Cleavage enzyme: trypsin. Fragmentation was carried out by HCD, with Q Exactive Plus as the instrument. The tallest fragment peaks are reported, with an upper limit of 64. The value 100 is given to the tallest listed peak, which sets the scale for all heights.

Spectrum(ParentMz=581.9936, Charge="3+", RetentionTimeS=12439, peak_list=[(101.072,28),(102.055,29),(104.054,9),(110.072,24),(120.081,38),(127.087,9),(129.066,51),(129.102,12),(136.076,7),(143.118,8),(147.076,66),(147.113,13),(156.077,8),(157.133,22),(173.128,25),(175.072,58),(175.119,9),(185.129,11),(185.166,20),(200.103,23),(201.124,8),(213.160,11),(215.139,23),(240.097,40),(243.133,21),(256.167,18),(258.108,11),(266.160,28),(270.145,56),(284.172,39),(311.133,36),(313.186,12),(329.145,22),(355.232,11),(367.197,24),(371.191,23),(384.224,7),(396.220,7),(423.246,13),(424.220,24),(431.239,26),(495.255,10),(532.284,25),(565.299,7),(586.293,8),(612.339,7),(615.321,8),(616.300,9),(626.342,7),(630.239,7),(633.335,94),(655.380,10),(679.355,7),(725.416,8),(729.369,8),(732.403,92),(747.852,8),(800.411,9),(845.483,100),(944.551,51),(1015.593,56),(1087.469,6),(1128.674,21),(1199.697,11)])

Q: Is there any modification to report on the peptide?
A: The answer is no.

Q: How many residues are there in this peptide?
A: 16 residues long.

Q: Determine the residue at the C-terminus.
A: Lysine (K)

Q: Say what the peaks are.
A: 147.113 [y1] | 284.172 [y2] | 431.239 [y3] | 532.284 [y4] | 633.335 [y5] | 732.403 [y6] | 845.483 [y7] | 423.246 [y7^2] | 944.551 [y8] | 1015.593 [y9] | 1128.674 [y10] | 1199.697 [y11] | 175.072 [b2] | 616.300 [b6] | 729.369 [b7] | 800.411 [b8] | 129.102 [y1-18] | 266.160 [y2-18] | 615.321 [y5-18] | 655.380 [y12-18^2] | 270.145 [b3-18] | 147.076 [a2] | 157.133 [internal AL-28] | 173.128 [internal SL-28] | 185.129 [internal AL] | 185.166 [internal VL-28] | 200.103 [internal QA] | 201.124 [internal SL] | 213.160 [internal VL] | 215.139 [internal LE-28] | 240.097 [internal EQ-18] | 243.133 [internal LE] | 256.167 [internal ALA] | 258.108 [internal EQ] | 311.133 [internal EQA-18] | 313.186 [internal QAL] | 329.145 [internal EQA] | 355.232 [internal ALAV] | 371.191 [internal LEQ] | 384.224 [internal QALA] | 101.072 [imm Q] | 102.055 [imm E] | 110.072 [imm H] | 120.081 [imm F]

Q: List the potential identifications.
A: SSLEQALAVLVTTFHK
Certainty: secure
Alternative assignments: none

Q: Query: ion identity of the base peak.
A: The peak at m/z 845.483 is y7: the last 7 residues (LVTTFHK), charge 1+.

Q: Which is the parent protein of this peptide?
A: Protein S100-A2 (S100A2, P29034), residues 4 to 19.

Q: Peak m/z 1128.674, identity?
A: m/z 1128.674 is labelled y10, which refers to the last 10 residues (LAVLVTTFHK), charge 1+.

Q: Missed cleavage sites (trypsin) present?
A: No missed sites.